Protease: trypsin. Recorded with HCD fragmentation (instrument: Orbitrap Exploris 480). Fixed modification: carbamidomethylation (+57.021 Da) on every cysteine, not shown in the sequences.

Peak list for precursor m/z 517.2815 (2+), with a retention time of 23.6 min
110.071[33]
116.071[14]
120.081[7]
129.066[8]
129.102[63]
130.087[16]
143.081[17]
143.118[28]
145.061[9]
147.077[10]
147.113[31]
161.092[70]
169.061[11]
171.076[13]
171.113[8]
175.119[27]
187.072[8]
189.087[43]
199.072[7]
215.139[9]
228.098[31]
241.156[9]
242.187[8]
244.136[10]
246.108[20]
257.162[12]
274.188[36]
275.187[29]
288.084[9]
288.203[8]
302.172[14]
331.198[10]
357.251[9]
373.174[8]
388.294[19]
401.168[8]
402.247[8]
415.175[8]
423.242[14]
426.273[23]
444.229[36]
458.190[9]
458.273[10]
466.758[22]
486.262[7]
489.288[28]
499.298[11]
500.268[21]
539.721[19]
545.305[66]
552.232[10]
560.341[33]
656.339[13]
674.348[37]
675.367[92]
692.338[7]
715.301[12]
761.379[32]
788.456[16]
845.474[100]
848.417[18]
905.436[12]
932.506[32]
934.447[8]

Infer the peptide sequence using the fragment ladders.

Precursor neutral mass is 1032.548 Da (m/z 517.2815, charge state 2+).

With water plus a proton (19.018) as the starting point, the y ladder from the C-terminus reads:
y1 147.113: +128.095 = K
y3 388.294: +241.181 = possibly K + L/I
y5 560.341: +172.047 = possibly D + G
y6 675.367: +115.026 = D
y7 788.456: +113.089 = L/I
y8 845.474: +57.018 = G
y9 932.506: +87.032 = S
MH+ - last y ion: 101.05 = T

b ions in order from the N-terminus, measured from a proton (1.007):
b2 189.087: +188.080 = possibly G + M, or S + T
b3 246.108: +57.021 = G

The steps fix TSGLD{172.047}{241.181}K, where a mass stands for residues that they leave open. Read L as L or I.

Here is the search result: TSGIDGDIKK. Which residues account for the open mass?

172.047 = GD (calculated 172.048)
241.181 = IK (calculated 241.179)
Whole peptide: calculated 1032.545 Da, measured 1032.548.

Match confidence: very strong
Peak labels: 129.102 is y1-H2O; 130.087 is y1-NH3; 143.118 is internal GI-CO; 145.061 is internal SG; 147.113 is y1; 161.092 is a2; 171.076 is b2-H2O; 171.113 is internal GI; 189.087 is b2; 228.098 is b3-H2O; 242.187 is internal IK; 246.108 is b3; 288.084 is internal DGD; 373.174 is internal SGID; 388.294 is y3; 401.168 is internal IDGD; 423.242 is y8(2+); 444.229 is b9(2+); 466.758 is y9(2+); 560.341 is y5; 675.367 is y6; 788.456 is y7; 845.474 is y8; 932.506 is y9